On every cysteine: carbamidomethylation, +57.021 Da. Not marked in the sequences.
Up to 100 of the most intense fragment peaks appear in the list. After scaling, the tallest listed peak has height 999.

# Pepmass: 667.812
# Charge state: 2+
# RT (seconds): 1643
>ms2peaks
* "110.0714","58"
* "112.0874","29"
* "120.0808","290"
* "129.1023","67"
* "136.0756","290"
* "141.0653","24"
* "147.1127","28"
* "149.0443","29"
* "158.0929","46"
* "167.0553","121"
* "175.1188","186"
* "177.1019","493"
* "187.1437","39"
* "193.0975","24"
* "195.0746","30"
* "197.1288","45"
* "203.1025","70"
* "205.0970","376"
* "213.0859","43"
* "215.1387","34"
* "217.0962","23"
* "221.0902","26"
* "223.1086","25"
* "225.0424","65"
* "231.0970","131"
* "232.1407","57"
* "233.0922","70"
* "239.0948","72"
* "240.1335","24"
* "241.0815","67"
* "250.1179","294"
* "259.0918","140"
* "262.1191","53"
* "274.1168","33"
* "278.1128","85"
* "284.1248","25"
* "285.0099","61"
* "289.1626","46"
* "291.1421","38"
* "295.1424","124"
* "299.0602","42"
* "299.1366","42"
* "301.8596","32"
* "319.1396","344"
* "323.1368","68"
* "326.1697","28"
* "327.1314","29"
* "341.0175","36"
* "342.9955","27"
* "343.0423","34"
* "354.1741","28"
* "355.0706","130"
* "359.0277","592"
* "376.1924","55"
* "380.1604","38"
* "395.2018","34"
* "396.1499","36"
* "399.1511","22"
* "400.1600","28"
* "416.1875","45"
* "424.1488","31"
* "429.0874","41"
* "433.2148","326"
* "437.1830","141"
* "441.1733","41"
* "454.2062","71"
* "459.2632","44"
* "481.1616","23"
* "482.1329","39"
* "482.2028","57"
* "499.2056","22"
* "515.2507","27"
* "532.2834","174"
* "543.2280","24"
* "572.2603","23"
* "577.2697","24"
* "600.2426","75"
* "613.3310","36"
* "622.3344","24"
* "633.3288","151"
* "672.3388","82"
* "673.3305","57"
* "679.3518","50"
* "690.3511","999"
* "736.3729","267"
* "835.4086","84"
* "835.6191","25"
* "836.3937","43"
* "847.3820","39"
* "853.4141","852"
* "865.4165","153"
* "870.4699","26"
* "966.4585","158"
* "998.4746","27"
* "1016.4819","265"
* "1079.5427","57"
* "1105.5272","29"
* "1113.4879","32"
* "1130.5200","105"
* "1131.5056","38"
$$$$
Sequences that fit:
  GFNYYGTVGSNR (high)
PTMs: none; Elemental formula: C59H83N17O19; Theoretical neutral mass: 1333.6051 Da; Share of listed intensity explained: 60%; Bond coverage: 10 of 11; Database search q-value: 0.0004; Peptide ends: one end was not made by the enzyme
Labelled peaks:
  112.0874 imm(R-NH3)
  120.0808 imm(F)
  136.0756 imm(Y)
  158.0929 y1-NH3
  175.1188 y1
  177.1019 a2
  193.0975 YG-CO internal
  205.0970 b2
  221.0902 YG internal
  250.1179 NY-CO internal
  262.1191 FN internal
  278.1128 NY internal
  289.1626 y2
  291.1421 a3
  299.1366 YY-CO internal
  319.1396 b3
  327.1314 YY internal
  376.1924 y3
  416.1875 y4-NH3
  433.2148 y4
  441.1733 NYY internal
  454.2062 a4
  482.2028 b4
  532.2834 y5
  633.3288 y6
  672.3388 y7-H2O
  673.3305 y7-NH3
  690.3511 y7
  835.4086 y8-H2O
  836.3937 y8-NH3
  853.4141 y8
  998.4746 y9-H2O
  1016.4819 y9
  1113.4879 y10-NH3
  1130.5200 y10

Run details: The digest was prepared with trypsin. Setup: Q Exactive, HCD.